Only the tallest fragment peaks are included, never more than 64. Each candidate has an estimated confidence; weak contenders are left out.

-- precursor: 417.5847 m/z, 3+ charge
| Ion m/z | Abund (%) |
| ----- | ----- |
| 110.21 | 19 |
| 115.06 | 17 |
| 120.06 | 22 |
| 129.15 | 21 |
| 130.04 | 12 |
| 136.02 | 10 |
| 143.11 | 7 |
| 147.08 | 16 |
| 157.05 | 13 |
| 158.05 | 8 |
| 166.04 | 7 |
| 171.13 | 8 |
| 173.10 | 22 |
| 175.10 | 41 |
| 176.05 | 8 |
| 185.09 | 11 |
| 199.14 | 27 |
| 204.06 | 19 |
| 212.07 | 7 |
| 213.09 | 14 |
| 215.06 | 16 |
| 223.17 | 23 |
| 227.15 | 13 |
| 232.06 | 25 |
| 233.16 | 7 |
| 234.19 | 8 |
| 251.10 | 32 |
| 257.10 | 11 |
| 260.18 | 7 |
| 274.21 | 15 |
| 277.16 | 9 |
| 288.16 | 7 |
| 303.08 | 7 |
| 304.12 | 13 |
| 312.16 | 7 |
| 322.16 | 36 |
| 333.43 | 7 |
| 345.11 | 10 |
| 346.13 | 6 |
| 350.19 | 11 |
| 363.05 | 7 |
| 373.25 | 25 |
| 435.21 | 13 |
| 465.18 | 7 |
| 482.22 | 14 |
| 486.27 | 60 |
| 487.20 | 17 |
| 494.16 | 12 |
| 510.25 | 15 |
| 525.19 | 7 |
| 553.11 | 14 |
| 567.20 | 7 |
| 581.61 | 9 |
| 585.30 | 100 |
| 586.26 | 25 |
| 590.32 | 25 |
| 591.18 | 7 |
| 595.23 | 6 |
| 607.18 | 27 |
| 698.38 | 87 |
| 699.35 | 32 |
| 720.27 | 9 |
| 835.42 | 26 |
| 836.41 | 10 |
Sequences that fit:
* AC(cam)ALHLVLVVR 0.99
Modifications: carbamidomethylation on C2; Elemental formula: C56H99N17O13S; Precursor mass error: -0.5 ppm; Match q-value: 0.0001; Protein's organism: Drosophila melanogaster; Measured neutral mass: 1249.732 Da; Order not shown by the fragments: none
Interpreted peaks:
- 157.05: y1-H2O
- 175.10: y1
- 204.06: a2
- 232.06: b2
- 257.10: y2-NH3
- 274.21: y2
- 277.16: b5++
- 303.08: b3
- 350.19: y6++
- 373.25: y3
- 486.27: y4
- 487.20: y4 13C
- 510.25: y9++
- 585.30: y5
- 586.26: y5 13C
- 590.32: y10++
- 698.38: y6
- 699.35: y6 13C
- 835.42: y7
- 836.41: y7 13C

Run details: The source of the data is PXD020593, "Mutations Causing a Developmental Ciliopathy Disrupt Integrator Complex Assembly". Species in the dataset: Drosophila melanogaster and Homo sapiens. Recorded for this sample: strain: S2. The digestion used trypsin. These spectra were measured on Orbitrap Fusion. Expect fragment mass errors of up to 0.5 m/z.